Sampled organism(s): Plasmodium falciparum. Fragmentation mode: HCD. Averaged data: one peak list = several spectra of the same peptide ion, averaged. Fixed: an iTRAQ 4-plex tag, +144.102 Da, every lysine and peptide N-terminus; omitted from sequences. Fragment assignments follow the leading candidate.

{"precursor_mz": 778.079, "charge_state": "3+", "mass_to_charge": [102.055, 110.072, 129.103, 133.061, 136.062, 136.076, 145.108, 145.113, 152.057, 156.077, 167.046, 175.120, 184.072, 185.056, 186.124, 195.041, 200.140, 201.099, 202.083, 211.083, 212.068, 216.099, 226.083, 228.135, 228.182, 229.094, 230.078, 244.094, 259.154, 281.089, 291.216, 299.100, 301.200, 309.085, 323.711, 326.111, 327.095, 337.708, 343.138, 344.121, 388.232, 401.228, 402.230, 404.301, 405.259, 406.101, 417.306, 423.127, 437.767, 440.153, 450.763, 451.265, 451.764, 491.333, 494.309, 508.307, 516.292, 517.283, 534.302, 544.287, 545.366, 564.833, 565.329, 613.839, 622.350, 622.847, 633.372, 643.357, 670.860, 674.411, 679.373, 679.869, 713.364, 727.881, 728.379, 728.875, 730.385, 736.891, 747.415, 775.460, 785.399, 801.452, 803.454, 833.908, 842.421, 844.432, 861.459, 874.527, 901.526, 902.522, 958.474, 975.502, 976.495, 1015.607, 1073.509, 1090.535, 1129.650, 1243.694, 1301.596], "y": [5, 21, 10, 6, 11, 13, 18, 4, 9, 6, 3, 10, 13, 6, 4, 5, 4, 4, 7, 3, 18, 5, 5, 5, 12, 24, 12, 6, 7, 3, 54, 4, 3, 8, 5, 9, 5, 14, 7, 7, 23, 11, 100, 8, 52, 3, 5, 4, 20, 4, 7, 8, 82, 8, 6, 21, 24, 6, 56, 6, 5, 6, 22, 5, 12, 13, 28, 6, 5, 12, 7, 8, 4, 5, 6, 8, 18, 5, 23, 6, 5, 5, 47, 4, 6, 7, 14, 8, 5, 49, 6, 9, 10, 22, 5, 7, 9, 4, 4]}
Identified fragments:
ion	m/z
imm. E	102.06
intact tag	145.11
int IN-CO	200.14
int NN-CO	201.10
int EN-CO	216.10
int EN-H2O	226.08
int IN	228.14
int NN	229.09
int EN	244.09
y1	291.22
b3^2+	337.71
int NNN	343.14
y2-NH3	388.23
b4^2+	402.23
y2	405.26
b1	417.31
b5^2+	451.76
b6^2+	508.31
y3-H2O	516.29
y3	534.30
b2	545.37
b7^2+	565.33
b8-NH3^2+	613.84
b8^2+	622.35
b8^2+ M+1	622.85
y4	633.37
b9-NH3^2+	670.86
b3	674.41
b9^2+	679.37
b9^2+ M+1	679.87
b10-NH3^2+	727.88
b10-NH3^2+ M+1	728.38
b10-NH3^2+ M+2	728.88
y5-NH3	730.39
y5	747.42
a4	775.46
b4	803.45
y6-NH3	844.43
y6	861.46
a5	874.53
b5	902.52
y15^2+	958.47
y7	975.50
y7 M+1	976.50
b6	1015.61
b7	1129.65
b8	1243.69
Peptide call: KQEEVINNNNNNVENK
Reliability: 0.99
Chemical formula: C88[13C]9H162N29[15N]3O34
Bonds covered: 15 of 15